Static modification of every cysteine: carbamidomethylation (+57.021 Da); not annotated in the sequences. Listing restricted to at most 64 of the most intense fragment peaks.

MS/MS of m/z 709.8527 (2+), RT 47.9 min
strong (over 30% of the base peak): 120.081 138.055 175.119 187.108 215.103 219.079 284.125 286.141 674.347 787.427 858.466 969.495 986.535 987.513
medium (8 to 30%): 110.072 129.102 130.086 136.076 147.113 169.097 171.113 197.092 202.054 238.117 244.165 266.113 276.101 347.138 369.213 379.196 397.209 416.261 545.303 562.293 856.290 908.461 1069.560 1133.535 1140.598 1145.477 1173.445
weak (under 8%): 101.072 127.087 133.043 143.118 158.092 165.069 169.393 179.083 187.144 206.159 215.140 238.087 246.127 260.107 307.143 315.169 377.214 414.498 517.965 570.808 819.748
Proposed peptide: DVAM[Oxidation]QAIEEGLAR (confidence 0.99)
Formula: C58H99N17O22S | Theoretical neutral mass: 1417.6871 Da | Mass error: +2.6 ppm | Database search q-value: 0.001 | Protein match: Malate dehydrogenase (TPE_1890, S6A8T0) | Residues: 430-442 | Peptide ends: one end was not made by the enzyme | Stretches of unproven order: D1-V2, G10-A12
What each peak is:
mz,ion
101.072,Q immonium
143.118,internal VA-CO
158.092,y1-NH3
171.113,internal VA
175.119,y1
187.108,a2
197.092,b2-H2O
215.103,b2
219.079,internal AM[Oxidation]
276.101,internal M[Oxidation]Q
286.141,b3
347.138,internal AM[Oxidation]Q
416.261,y4
545.303,y5
674.347,y6
787.427,y7
858.466,y8
969.495,y9-NH3
986.535,y9
1069.560,y10-CH4SO
1140.598,y11-CH4SO

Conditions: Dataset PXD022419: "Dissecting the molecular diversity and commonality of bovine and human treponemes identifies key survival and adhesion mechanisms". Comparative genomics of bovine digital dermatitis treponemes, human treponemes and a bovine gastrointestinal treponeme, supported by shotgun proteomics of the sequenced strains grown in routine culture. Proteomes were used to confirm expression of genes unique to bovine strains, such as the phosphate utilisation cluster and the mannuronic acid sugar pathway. Experimental condition: organism: Treponema pedis; material: cell pellet. Proteolysis was carried out with trypsin. The mass spectrometer used for acquisition was Q Exactive.